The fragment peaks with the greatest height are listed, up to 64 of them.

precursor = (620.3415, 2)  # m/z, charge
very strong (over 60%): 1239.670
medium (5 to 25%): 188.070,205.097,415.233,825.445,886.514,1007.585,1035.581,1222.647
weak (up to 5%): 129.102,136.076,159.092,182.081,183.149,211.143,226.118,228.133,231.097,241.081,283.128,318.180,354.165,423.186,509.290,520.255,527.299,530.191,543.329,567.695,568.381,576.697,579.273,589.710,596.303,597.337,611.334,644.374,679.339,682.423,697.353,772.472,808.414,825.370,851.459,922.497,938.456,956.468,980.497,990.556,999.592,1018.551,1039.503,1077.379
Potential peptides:
1. (-17.03)-QELNKTKPIW: 0.99
PTMs: cyclisation to pyroglutamate on the N-terminus
Chemical formula: C58H90N14O16
Intensity explained: 74%
Backbone bonds with an ion: 8 of 9
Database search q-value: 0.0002
Protein: Putative heat shock protein HSP 90-alpha A5 (HSP90AA5P, Q58FG0)
Neutral mass: 1238.668 Da
Residues the ladder does not order: Q1-E2
Peak annotations: Imm-W 159.092, y1 205.097, b2 241.081, y2 318.180, b3 354.165, y3 415.233, b9-18^2 509.290, y4 543.329, b5-17 579.273, b5 596.303, p-18^2 611.334, y5 644.374, b6-18 679.339, b6 697.353, y6 772.472, b7-17 808.414, b7 825.445, y7 886.514, b8 922.497, y8 999.592, a9 1007.585, b9-17 1018.551, b9 1035.581, p 1239.670

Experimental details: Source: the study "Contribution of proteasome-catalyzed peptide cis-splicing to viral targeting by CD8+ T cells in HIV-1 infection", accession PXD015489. Sampled organism(s): Homo sapiens. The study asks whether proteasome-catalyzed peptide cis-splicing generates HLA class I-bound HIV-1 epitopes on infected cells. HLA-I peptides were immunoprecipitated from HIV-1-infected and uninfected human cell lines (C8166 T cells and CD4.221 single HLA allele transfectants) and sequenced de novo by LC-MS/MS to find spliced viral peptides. Cells lysed, HLA-I complexes immunoprecipitated with W6/32, peptides acid-eluted, RP-HPLC fractionated (odd/even pools without beta2-microglobulin), label-free LC-MS/MS on Orbitrap Fusion Lumos with de novo sequencing. Recorded for this sample: strain: C8166; material: T cell line cells; treatment: HIV-1 IIIB infection; extract: HLA class I-bound peptides (W6/32 immunoprecipitation). These peptides were analyzed without prior protease digestion. The spectra were recorded on Orbitrap Fusion Lumos.